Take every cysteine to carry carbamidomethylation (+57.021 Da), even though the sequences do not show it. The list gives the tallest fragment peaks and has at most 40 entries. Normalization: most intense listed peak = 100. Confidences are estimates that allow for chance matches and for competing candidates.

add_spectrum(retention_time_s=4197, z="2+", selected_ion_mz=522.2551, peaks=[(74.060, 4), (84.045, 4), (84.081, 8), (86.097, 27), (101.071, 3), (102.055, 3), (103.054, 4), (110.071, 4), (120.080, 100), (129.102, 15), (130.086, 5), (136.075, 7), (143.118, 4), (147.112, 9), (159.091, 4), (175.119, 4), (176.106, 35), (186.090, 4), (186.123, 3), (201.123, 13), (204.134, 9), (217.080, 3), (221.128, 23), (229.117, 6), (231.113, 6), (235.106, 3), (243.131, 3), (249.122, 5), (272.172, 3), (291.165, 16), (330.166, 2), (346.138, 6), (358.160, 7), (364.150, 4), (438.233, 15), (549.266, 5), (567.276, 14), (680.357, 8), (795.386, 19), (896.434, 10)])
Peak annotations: y1 +K = 147.112 | y2 +G = 204.134 | y3 +S = 291.165 | y4 +F = 438.233 | y5 +E = 567.276 | y6 +I = 680.357 | y7 +D = 795.386 | y8 +T = 896.434 | b2 +FT = 249.122 | b3 +D = 364.150 | y1-H2O = 129.102 | y1-NH3 = 130.086 | y2-H2O = 186.123 | y5-H2O = 549.266 | b2-H2O = 231.113 | b3-H2O = 346.138 | a2 = 221.128 | internal DI-CO = 201.123 | internal TD = 217.080 | internal DI = 229.117 | internal FS = 235.106 | internal IE = 243.131 | internal TDI = 330.166 | internal DIE = 358.160 | Imm-T = 74.060 | Imm-E-H2O = 84.045 | Imm-K-NH3 = 84.081 | Imm-L/I = 86.097 | Imm-E = 102.055 | Imm-F = 120.080
Matches:
  FTDIEFSGK | 99%
Modifications: none; Elemental formula: C48H70N10O16; Calculated mass: 1042.4971 Da; Mass error: -1.4 ppm; Intensity explained: 84%; Backbone bonds with an ion: 8 of 8

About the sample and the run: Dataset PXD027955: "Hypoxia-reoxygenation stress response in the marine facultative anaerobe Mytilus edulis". Sample source (organism): Mytilus edulis. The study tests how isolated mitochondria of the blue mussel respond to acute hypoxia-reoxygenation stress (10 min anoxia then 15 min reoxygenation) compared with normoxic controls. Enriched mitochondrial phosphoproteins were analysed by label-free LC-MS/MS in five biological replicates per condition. Conditions of this sample: material: digestive gland mitochondria; extract: phosphoprotein enrichment; treatment: normoxic control. The enzyme used for digestion was trypsin. The experiment used Q Exactive as its mass spectrometer.